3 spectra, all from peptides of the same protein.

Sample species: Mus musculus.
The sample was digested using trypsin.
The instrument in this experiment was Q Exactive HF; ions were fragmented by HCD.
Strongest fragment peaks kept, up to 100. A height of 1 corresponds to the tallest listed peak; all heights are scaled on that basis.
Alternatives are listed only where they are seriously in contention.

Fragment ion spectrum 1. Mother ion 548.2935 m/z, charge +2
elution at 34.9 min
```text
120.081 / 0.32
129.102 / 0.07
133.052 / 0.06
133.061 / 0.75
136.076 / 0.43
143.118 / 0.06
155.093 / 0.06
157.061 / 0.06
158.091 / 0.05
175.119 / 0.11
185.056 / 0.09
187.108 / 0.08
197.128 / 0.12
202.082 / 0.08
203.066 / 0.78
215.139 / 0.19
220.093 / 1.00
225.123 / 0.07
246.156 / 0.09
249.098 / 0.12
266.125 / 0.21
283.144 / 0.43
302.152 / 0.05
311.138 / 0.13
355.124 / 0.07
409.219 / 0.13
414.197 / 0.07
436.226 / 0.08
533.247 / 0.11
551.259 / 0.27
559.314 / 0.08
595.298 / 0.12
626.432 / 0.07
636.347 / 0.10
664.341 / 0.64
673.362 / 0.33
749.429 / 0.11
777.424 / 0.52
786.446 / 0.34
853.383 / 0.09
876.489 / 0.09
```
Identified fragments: y1+ at 133.061, y2+ at 220.093, b2+ at 266.125, b4+ at 436.226, b5+ at 551.259, b6+ at 664.341, b7+ at 777.424, b8+ at 876.489, y2-H2O+ at 202.082, y2-NH3+ at 203.066, b2-NH3+ at 249.098, b5-H2O+ at 533.247, a6+ at 636.347, a7+ at 749.429, internal VS at 187.108, internal QGID at 414.197
Leading candidate: HQGIDILVSN
Posterior probability: 99%
Runners-up: none in contention

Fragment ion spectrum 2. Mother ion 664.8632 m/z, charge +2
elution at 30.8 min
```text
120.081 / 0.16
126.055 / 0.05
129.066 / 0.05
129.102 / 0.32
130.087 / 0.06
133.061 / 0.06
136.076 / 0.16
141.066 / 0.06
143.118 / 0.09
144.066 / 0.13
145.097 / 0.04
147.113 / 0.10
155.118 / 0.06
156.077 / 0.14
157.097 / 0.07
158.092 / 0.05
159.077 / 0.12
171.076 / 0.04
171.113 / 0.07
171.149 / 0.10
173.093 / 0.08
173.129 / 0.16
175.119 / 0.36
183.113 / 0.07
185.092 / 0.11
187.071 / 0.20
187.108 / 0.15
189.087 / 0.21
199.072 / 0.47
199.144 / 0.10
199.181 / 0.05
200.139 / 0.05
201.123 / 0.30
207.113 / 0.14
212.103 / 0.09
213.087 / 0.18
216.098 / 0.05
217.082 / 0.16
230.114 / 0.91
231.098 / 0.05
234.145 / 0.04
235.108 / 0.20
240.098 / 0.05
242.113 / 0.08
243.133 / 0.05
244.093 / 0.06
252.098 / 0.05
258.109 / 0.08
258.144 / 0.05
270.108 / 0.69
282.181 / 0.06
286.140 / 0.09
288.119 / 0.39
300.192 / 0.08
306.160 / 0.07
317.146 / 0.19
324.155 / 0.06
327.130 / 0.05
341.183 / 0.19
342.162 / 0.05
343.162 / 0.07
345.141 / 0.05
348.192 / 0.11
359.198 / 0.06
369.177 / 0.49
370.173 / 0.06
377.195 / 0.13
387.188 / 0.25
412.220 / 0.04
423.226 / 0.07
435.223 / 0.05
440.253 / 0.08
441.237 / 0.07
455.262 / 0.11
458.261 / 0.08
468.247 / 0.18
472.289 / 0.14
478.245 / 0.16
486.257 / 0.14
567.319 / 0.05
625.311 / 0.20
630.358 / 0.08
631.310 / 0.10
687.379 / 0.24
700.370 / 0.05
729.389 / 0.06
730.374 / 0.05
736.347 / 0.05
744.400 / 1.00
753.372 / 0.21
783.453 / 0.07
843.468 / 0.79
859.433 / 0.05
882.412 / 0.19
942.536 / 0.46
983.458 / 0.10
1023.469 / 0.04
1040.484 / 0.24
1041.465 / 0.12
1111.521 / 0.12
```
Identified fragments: y4+ at 472.289, y6+ at 630.358, y7+ at 687.379, y8+ at 744.400, y9+ at 843.468, y10+ at 942.536, b2+ at 187.071, b3+ at 288.119, b4+ at 387.188, b5+ at 486.257, y4-NH3+ at 455.262, b3-H2O+ at 270.108, b4-H2O+ at 369.177, b5-H2O+ at 468.247, b6-H2O+ at 567.319, a2+ at 159.077, a5+ at 458.261, internal GGT at 216.098, internal TVV-H2O at 282.181, internal TPS at 286.140, internal TVV at 300.192, internal GTPS at 343.162
Leading candidate: GETVVVGGGTPSRL
Posterior probability: 99%
Runners-up: none in contention

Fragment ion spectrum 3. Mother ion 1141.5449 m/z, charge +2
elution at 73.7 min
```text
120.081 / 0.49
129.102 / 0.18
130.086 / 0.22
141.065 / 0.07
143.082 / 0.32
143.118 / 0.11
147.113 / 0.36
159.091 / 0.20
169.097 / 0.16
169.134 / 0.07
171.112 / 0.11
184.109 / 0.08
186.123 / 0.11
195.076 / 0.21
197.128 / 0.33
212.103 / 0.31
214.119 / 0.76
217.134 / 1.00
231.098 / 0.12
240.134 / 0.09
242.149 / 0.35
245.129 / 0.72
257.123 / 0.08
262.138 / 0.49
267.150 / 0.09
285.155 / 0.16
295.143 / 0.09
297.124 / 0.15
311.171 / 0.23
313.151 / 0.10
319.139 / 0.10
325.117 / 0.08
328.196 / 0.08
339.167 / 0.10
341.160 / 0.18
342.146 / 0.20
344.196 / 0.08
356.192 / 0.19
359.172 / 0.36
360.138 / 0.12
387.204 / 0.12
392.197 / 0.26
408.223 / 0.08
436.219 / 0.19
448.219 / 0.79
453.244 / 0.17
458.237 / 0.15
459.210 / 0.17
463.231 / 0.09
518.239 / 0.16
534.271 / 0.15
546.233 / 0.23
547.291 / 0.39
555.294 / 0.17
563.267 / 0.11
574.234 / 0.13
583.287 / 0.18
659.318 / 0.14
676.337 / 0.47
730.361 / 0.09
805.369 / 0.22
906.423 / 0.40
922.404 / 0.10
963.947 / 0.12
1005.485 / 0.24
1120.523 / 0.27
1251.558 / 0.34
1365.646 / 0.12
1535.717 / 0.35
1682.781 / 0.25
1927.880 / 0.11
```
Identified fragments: y1+ at 147.113, y2+ at 262.138, y3+ at 448.219, y4+ at 547.291, y5+ at 676.337, y6+ at 805.369, y7+ at 906.423, y8+ at 1005.485, y9+ at 1120.523, y10+ at 1251.558, y13+ at 1535.717, y14+ at 1682.781, y16++ at 963.947, b2+ at 143.082, b3+ at 242.149, b4+ at 356.192, b5+ at 453.244, y1-H2O+ at 129.102, y1-NH3+ at 130.086, b4-NH3+ at 339.167, b5-NH3+ at 436.219, b6-NH3+ at 583.287, b7-NH3+ at 730.361, a4+ at 328.196, internal AV-CO at 143.118, internal AV at 171.112, internal NP-CO at 184.109, internal VN-CO at 186.123, internal NP at 212.103, internal VN at 214.119, internal PF-CO at 217.134, internal TE at 231.098, internal PF at 245.129, internal FF-CO at 267.150, internal AVN at 285.155, internal FF at 295.143, internal VNP at 311.171, internal FGN at 319.139, internal NPF at 359.172, internal TEE at 360.138, internal PFF at 392.197, internal VNPF at 458.237, internal VTEE at 459.210, Imm-F at 120.081, Imm-W at 159.091
Leading candidate: AAVNPFFGNLMDVTEEVWDK
Posterior probability: 99%
Runners-up: none in contention

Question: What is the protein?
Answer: Dehydrogenase/reductase SDR family member 4 (Dhrs4, Q99LB2).

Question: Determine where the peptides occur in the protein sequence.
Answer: HQGIDILVSN (108-117), AAVNPFFGNLMDVTEEVWDK (118-137), GETVVVGGGTPSRL (266-279).

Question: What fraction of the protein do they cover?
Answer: 16%, that is 44 of 279 residues.